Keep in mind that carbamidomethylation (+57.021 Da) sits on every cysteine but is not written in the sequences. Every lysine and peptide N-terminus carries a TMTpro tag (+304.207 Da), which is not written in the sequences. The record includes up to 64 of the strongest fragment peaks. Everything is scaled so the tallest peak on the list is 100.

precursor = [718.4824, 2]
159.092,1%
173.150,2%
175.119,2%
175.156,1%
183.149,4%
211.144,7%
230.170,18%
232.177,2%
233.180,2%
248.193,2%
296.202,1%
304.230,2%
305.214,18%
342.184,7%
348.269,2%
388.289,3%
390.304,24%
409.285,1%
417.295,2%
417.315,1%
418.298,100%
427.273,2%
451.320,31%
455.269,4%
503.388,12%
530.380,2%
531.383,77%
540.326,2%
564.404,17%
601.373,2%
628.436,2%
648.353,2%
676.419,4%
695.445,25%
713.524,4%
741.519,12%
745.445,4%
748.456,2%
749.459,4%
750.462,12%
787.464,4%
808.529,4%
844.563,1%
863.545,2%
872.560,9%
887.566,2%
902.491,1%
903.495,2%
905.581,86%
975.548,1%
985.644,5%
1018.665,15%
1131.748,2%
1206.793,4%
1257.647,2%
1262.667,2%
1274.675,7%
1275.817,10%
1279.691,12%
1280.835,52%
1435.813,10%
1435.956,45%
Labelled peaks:
  183.149 int IP-CO
  211.144 int IP
  305.214 whole tag
  342.184 int PIM
  390.304 a1
  418.298 b1
  451.320 y1
  455.269 int IPIM
  503.388 a2
  531.383 b2
  564.404 y2
  628.436 b3
  695.445 y3
  713.524 a4
  741.519 b4
  808.529 y4
  844.563 a5
  872.560 b5
  905.581 y5
  985.644 b6
  1018.665 y6
  1435.956 precursor
Peptide call: LIPIMLK [99%]
Modifications: only the fixed ones
Precursor mass error: +0.6 ppm
Intensity explained: 73%
From protein: Atypical kinase COQ8A, mitochondrial (COQ8A, A0A9F2WD58)
Precursor neutral mass: 1434.950 Da

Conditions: The specimen is from Python bivittatus. Sample details: material: heart ventricle tissue; mixed: pooled feeding timepoints (TMT multiplex). enzyme=trypsin. For these measurements the instrument was Q Exactive HF-X. The software merged each recognised isotope cluster into one peak at charge 1.